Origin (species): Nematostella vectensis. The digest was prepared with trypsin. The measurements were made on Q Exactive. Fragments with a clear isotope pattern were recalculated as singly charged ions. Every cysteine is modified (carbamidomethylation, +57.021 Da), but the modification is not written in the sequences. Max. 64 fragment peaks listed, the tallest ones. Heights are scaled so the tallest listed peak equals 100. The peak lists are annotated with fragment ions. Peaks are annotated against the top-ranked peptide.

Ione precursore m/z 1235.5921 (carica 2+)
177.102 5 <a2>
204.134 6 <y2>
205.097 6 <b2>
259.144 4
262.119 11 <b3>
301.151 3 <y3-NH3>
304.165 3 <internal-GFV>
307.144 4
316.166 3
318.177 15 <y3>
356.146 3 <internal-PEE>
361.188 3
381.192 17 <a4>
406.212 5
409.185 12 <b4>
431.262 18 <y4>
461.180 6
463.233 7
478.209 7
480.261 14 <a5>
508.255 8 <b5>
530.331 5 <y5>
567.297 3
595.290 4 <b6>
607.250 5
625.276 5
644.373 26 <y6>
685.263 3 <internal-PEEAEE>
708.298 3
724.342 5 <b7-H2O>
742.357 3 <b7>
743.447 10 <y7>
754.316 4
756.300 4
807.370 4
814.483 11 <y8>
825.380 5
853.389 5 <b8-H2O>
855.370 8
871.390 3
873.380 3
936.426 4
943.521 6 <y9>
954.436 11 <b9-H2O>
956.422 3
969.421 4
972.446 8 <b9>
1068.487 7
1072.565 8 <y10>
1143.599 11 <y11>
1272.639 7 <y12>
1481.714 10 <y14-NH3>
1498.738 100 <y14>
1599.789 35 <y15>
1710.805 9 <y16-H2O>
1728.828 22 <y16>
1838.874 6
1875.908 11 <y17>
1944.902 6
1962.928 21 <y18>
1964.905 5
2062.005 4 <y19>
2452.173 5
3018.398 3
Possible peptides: {"GFGFVSFETPEEAEEAVNVLNGK": "very high"}
Formula: C111H164N26O38
Calculated monoisotopic mass: 2469.1700 Da
Mass error: -0.1 ppm
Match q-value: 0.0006
Protein: Polyadenylate-binding protein (NEMVEDRAFT_v1g230864, A7SSV8)
Species: Nematostella vectensis
Measured neutral mass: 2469.170 Da